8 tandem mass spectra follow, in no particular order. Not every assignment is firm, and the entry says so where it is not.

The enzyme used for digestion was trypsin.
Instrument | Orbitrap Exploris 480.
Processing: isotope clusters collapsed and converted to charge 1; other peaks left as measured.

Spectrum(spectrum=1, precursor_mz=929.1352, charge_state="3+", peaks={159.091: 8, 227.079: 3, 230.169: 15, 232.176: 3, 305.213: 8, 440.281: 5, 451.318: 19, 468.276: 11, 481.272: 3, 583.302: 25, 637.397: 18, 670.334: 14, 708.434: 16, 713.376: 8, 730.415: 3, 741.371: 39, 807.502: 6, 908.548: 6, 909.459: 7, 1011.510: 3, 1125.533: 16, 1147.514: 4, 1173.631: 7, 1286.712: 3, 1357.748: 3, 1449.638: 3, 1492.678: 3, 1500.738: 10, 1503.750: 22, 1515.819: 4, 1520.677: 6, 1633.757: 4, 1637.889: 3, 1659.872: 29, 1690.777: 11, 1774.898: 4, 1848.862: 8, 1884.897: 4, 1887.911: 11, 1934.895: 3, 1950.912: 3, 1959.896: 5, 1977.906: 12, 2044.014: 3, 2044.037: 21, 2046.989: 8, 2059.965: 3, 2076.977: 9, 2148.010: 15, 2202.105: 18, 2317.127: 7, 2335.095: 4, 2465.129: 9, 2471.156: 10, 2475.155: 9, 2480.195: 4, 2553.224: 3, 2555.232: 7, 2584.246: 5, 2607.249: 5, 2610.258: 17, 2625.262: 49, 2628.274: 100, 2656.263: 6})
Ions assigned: nothing assigned
Best match: no reliable match

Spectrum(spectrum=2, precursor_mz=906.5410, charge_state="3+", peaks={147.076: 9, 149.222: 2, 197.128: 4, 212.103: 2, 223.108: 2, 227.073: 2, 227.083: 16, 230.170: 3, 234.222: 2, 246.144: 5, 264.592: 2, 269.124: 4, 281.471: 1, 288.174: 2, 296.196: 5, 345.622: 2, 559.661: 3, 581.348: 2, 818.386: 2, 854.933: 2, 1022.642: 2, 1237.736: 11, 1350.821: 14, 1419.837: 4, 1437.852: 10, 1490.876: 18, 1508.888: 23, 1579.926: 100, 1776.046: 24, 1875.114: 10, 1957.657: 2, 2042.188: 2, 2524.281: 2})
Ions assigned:
- y1 +Q, 147.076
- y2 +V, 246.144
- b9, 1437.852
- b10 +A, 1508.888
- b11 +A, 1579.926
- b13 +PV, 1776.046
- b14 +V, 1875.114
- b9-H2O, 1419.837
- b10-H2O, 1490.876
- internal-PV, 197.128
- internal-PVV, 296.196
Best match: (tmtpro)-VK(tmtpro)TDGSAIGAAPVVVGQTLVVQ (0.90)
Modified residues: a TMTpro tag on the N-terminus and a TMTpro tag on K2 | Elemental formula: C109[13C]14H211N27[15N]4O36 | Cleavage: one end was not made by the enzyme | Order not shown by the fragments: V1-G9, P12-V13, V15-V20

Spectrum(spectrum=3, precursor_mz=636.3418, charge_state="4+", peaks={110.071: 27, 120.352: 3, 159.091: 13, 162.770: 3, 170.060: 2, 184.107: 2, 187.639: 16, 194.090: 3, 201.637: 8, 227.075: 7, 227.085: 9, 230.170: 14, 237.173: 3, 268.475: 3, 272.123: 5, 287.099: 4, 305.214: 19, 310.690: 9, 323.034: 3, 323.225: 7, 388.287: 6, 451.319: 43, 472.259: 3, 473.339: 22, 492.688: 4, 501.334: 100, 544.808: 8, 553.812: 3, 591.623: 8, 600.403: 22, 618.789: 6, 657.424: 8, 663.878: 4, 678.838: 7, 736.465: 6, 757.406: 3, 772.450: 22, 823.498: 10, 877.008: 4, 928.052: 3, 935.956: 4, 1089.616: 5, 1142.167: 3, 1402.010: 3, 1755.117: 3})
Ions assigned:
- y1 +K(tmtpro), 451.319
- y3 +VW, 736.465
- y4 +S, 823.498
- y6^2+ +HQ, 544.808
- b2 +(tmtpro)-PV, 501.334
- b3 +V, 600.403
- b4 +G, 657.424
- b5 +D, 772.450
- y2-NH3^2+, 310.690
- a2, 473.339
- internal-VGD, 272.123
- internal-GDN, 287.099
- imm H, 110.071
- imm W, 159.091
- intact tag, 305.214
Best match: (tmtpro)-PVVGDNGSGMHVHQSVWK(tmtpro) (0.90)
Modified residues: a TMTpro tag on the N-terminus and a TMTpro tag on K18 | Elemental formula: C100[13C]14H178N28[15N]4O31S | Order not shown by the fragments: P1-V2, N6-V12, H13-Q14, V16-W17

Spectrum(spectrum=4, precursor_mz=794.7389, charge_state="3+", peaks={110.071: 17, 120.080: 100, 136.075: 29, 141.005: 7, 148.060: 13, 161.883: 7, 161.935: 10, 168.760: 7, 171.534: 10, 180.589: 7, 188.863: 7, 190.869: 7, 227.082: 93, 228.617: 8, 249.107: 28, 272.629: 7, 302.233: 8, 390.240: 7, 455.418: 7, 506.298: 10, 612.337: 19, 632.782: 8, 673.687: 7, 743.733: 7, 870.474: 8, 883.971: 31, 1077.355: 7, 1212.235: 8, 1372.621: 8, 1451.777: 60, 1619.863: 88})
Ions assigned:
- y1 +E, 148.060
- y2 +T, 249.107
- b6^2+, 506.298
- b8^2+ +PD, 612.337
- b10 +LD, 1451.777
- b12 +PA, 1619.863
- b13^2+ +F, 883.971
- imm F, 120.080
- imm Y, 136.075
Best match: (tmtpro)-QERPPVPDLDPAFYGFTE (0.90)
Modified residues: a TMTpro tag on the N-terminus | Elemental formula: C104[13C]7H161N23[15N]2O33 | Cleavage: one end was not made by the enzyme | Order not shown by the fragments: Q1-V6, P7-D8, L9-D10, P11-A12, Y14-F16

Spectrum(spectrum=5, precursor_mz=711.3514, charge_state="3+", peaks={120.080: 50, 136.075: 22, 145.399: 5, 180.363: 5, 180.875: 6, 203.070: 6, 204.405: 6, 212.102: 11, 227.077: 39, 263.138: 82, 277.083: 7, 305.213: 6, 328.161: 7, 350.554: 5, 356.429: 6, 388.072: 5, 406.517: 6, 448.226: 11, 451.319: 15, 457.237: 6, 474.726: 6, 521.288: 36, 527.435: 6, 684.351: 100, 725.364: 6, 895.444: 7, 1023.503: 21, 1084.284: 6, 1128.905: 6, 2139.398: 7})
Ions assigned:
- y2 +PF, 263.138
- b2 +(tmtpro)-TD, 521.288
- b3 +Y, 684.351
- b5 +PN, 895.444
- b6 +Q, 1023.503
- internal-PN, 212.102
- internal-VNN, 328.161
- imm F, 120.080
- imm Y, 136.075
- intact tag, 305.213
Best match: (tmtpro)-TDYPNQVNNVLC(cam)FPF (0.90)
Modified residues: a TMTpro tag on the N-terminus and carbamidomethylation on C12 | Elemental formula: C91[13C]7H143N21[15N]2O28S | Cleavage: one end was not made by the enzyme | Order not shown by the fragments: T1-D2, P4-N5, V7-F13, P14-F15

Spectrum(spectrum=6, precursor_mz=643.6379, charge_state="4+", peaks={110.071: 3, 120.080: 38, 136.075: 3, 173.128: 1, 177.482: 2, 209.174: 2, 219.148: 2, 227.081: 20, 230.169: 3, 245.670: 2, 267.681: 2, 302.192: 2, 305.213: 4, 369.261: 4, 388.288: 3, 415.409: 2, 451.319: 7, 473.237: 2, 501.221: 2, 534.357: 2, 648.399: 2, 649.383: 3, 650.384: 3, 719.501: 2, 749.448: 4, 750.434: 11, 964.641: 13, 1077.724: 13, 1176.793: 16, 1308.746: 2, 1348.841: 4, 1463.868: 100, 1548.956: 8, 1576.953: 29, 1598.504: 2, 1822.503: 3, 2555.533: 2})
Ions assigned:
- y1 +K(tmtpro), 451.319
- y2 +T(-h2o), 534.357
- y2^2+, 267.681
- y3 +N, 648.399
- y4 +T, 749.448
- b1^2+ +(tmtpro)-K(tmtpro), 369.261
- b3 +VQ, 964.641
- b4 +L, 1077.724
- b5 +V, 1176.793
- b7 +GD, 1348.841
- b8 +D, 1463.868
- b9 +L, 1576.953
- a9, 1548.956
- imm F, 120.080
- intact tag, 305.213
Best match: (tmtpro)-K(tmtpro)VQLVGDDLFVTNT(-h2o)K(tmtpro) (0.85); alternatively (tmtpro)-K(tmtpro)VQLVGDDLFVT(-h2o)NTK(tmtpro) (0.05)
Modified residues: a TMTpro tag on the N-terminus, a TMTpro tag on K1, dehydration on T14 and a TMTpro tag on K15 | Elemental formula: C99[13C]21H198N22[15N]6O32 | Order not shown by the fragments: V2-Q3, G6-D7, F10-V11

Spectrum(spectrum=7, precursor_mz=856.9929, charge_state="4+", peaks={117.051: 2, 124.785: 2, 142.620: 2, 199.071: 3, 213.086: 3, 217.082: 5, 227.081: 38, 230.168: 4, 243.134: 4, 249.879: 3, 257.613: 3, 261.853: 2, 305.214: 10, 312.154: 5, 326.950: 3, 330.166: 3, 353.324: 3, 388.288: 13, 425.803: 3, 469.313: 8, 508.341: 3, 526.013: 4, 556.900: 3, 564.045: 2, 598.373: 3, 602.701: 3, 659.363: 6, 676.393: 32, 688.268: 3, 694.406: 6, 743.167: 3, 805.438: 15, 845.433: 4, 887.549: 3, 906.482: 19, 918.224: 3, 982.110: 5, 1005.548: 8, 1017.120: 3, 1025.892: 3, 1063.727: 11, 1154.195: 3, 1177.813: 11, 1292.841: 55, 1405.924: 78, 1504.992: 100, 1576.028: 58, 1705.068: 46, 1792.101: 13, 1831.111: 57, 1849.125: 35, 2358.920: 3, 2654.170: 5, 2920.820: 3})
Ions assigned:
- y2 +GK(tmtpro), 508.341
- y4 +GE(-h2o), 676.393
- y5 +E, 805.438
- y6 +T, 906.482
- y7 +V, 1005.548
- b2^2+ +(tmtpro)-LK(tmtpro), 425.803
- b5 +TLI, 1177.813
- b6 +D, 1292.841
- b7 +L, 1405.924
- b8 +V, 1504.992
- b9 +A, 1576.028
- b10 +E, 1705.068
- b11 +S, 1792.101
- b12 +G, 1849.125
- y4-NH3, 659.363
- b11-H2O^2+, 887.549
- b12-H2O, 1831.111
- internal-ES-H2O, 199.071
- internal-ES, 217.082
- internal-EL, 243.134
- internal-ISE-H2O, 312.154
- internal-ISE, 330.166
- intact tag, 305.214
Best match: (tmtpro)-LK(tmtpro)TLIDLVAESGISELEVTEGE(-h2o)GK(tmtpro) (0.60); alternatively (tmtpro)-LK(tmtpro)TLIDLVAESGISELEVTE(-h2o)GEGK(tmtpro) (0.15); alternatively (tmtpro)-LK(tmtpro)TLIDLVAESGISELEVT(-h2o)EGEGK(tmtpro) (0.10)

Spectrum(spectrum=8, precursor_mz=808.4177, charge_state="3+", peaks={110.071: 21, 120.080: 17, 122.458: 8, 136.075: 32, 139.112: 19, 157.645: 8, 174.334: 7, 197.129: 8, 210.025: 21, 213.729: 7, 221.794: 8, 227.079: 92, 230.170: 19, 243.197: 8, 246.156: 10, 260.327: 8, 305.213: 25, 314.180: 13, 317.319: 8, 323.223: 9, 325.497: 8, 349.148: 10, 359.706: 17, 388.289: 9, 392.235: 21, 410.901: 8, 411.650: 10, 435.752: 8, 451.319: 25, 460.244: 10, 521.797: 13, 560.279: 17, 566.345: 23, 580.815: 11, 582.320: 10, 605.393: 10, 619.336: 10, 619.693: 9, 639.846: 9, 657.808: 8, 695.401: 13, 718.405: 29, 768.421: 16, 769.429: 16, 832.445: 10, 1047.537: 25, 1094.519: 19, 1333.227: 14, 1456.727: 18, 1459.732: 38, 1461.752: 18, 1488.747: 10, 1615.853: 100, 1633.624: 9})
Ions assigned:
- y1 +K(tmtpro), 451.319
- y2 +D, 566.345
- y4 +AM, 768.421
- b3 +(tmtpro)-EQG, 619.336
- b4 +V, 718.405
- b5 +N, 832.445
- b7 +SQ, 1047.537
- imm Y, 136.075
- intact tag, 305.213
- y4 M+1, 769.429
Best match: (tmtpro)-EQGVNSQIEMAYAMDK(tmtpro) picked at isotope +1 (0.90)
Modified residues: a TMTpro tag on the N-terminus and a TMTpro tag on K16 | Elemental formula: C91[13C]14H170N22[15N]4O34S2 | Order not shown by the fragments: E1-G3, S6-Q7, I8-Y12, A13-M14